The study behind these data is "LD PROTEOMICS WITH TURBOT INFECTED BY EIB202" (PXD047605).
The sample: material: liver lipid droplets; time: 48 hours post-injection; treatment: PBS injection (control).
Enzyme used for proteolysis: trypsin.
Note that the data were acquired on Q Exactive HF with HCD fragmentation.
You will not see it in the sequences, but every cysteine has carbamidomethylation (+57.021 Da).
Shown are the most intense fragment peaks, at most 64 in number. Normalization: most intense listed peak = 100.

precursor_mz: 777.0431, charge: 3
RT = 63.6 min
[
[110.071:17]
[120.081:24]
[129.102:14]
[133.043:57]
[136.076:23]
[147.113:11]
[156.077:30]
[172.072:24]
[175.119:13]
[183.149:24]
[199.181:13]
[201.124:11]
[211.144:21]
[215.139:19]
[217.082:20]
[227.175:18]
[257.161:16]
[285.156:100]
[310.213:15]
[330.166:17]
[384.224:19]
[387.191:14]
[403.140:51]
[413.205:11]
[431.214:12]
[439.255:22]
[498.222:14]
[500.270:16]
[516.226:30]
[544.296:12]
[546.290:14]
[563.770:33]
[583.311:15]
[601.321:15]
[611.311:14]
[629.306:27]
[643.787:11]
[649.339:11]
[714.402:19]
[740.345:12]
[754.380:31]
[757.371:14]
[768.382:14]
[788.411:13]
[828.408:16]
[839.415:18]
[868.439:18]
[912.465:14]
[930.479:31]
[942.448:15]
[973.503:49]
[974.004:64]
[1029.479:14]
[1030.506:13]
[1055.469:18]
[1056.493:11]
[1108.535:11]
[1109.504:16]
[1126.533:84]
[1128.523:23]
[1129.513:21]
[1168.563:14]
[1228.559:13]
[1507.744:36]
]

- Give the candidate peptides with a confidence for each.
  LTDTLGLTDLCPSNAQLISCH
Certainty: 99%

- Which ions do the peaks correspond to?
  {"immonium H": 110.071, "immonium C(cam)": 133.043, "y1": 156.077, "b2": 215.139, "b3": 330.166, "int DTLG": 387.191, "y3": 403.140, "b4-H2O": 413.205, "b4": 431.214, "y4": 516.226, "b5": 544.296, "y10++": 563.770, "b6-H2O": 583.311, "b6": 601.321, "int PSNAQL": 611.311, "y5": 629.306, "y11++": 643.787, "b7": 714.402, "y6-NH3": 740.345, "y6": 757.371, "y7": 828.408, "b9-H2O": 912.465, "b9": 930.479, "y8": 942.448, "y9": 1029.479, "y10-NH3": 1109.504, "y10": 1126.533}

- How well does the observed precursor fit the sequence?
  A theoretical m/z of 777.0436 puts the error at -0.6 ppm.